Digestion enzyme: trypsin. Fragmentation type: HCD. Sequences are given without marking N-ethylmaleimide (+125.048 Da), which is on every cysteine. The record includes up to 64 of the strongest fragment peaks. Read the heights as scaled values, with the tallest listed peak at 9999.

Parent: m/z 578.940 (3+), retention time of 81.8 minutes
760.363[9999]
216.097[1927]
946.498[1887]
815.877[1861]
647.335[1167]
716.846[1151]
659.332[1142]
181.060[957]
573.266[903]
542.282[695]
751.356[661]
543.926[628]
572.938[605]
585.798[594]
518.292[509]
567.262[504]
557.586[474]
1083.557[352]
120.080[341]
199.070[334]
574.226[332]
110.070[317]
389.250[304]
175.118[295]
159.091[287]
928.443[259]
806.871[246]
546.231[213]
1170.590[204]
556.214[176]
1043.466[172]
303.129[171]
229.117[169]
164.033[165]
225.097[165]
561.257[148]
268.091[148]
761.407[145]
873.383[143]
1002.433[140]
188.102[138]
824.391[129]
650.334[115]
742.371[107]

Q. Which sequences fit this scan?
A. SQSDFSHWLEETLR
Match probability: 0.99

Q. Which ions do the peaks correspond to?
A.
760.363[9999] y12++
216.097[1927] b2
946.498[1887] y7
815.877[1861] y13-NH3++
647.335[1167] y5
716.846[1151] y11++
659.332[1142] y10++
181.060[957] none
573.266[903] precursor-NH3+++
542.282[695] y8++
751.356[661] y12-H2O++
543.926[628] none
572.938[605] precursor-H2O+++
585.798[594] y9++
518.292[509] y4
567.262[504] none
557.586[474] none
1083.557[352] y8
120.080[341] imm(F)
199.070[334] b2-NH3
574.226[332] none
110.070[317] imm(H)
389.250[304] y3
175.118[295] y1
159.091[287] imm(W)
928.443[259] none
806.871[246] none
546.231[213] none
1170.590[204] y9
556.214[176] none
1043.466[172] none
303.129[171] b3
229.117[169] none
164.033[165] none
225.097[165] SH internal
561.257[148] none
268.091[148] none
761.407[145] none
873.383[143] none
1002.433[140] none
188.102[138] a2
824.391[129] y13++
650.334[115] none
742.371[107] none

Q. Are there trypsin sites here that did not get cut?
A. There are none.

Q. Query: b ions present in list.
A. b2 and b3.

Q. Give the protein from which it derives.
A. Proteophosphoglycan 5 (FGENESH: predicted gene_1.325, A0A0K3C4D8, Rhodotorula toruloides), residues 209 to 222; it is shared, with other genes numbering 2.